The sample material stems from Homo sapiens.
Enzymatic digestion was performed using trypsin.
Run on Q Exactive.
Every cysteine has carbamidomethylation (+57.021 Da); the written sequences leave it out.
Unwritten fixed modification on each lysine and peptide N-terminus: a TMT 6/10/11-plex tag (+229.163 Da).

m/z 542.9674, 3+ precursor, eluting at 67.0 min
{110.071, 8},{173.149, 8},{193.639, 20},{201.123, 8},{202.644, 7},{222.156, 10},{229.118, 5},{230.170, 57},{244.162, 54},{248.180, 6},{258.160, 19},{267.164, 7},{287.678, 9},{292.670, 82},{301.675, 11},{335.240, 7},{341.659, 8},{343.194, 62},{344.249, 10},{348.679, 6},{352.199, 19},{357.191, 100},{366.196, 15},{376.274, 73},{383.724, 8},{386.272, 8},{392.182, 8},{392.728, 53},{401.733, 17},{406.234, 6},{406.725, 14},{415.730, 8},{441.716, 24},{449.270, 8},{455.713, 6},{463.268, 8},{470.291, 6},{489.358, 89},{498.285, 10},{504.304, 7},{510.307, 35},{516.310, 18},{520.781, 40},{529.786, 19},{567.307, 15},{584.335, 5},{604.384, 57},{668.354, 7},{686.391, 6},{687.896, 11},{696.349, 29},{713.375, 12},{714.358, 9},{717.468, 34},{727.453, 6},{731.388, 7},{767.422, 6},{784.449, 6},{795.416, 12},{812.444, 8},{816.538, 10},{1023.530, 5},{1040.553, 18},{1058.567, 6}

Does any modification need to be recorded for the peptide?
Yes, the peptide has phosphorylation on S3.

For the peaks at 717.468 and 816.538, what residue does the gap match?
They sit 99.070 apart, and that matches valine (V) (residue mass 99.068).

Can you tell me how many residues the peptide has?
9 residues in total.

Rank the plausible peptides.
RES[+79.9663]EVLDLK (prob. 0.99)

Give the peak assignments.
b4-H3PO4++ = 357.19 | y2+ = 489.36 | b3-H3PO4++ = 292.67 | y1+ = 376.27 | intact tag = 230.17 | y3+ = 604.38 | b7-H3PO4++ = 520.78 | p-H3PO4+++ = 510.31 | y4+ = 717.47 | b1++ = 193.64 | b2++ = 258.16 | b7-H3PO4+ = 1040.55 | b5-H3PO4++ = 406.73 | b4-H3PO4+ = 713.38 | y5+ = 816.54 | b2-NH3+ = 498.29 | internal EV-CO = 201.12 | b1+ = 386.27 | b3++ = 341.66 | b6-H3PO4++ = 463.27 | b5-H3PO4+ = 812.44 | b5++ = 455.71 | internal EV = 229.12 | b3-H3PO4+ = 584.34